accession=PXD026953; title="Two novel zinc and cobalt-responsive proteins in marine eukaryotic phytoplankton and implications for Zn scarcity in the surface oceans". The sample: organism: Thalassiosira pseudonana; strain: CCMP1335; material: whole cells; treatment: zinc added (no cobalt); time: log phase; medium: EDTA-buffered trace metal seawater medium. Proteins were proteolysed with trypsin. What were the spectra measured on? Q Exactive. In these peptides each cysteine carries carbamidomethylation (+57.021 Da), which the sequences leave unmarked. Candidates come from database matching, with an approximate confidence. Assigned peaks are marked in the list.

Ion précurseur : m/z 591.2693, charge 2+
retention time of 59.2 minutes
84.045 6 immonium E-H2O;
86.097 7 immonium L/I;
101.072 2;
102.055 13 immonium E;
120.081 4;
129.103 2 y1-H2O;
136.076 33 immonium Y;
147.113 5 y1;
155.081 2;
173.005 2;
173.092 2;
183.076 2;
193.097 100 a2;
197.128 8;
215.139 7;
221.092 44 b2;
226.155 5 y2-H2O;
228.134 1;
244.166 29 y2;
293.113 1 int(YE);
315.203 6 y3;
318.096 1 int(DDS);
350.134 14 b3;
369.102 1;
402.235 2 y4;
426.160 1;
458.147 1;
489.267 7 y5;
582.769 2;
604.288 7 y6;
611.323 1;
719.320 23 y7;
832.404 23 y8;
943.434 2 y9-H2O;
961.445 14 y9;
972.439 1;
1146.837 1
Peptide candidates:
* GYEIDDSSAPK - confident
Modified residues: none | Chemical formula: C50H76N12O21 | Monoisotopic mass: 1180.5248 Da | Intensity explained: 90% | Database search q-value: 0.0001 | Measured neutral mass: 1180.524 Da | Residues whose order the peaks leave open: G1-Y2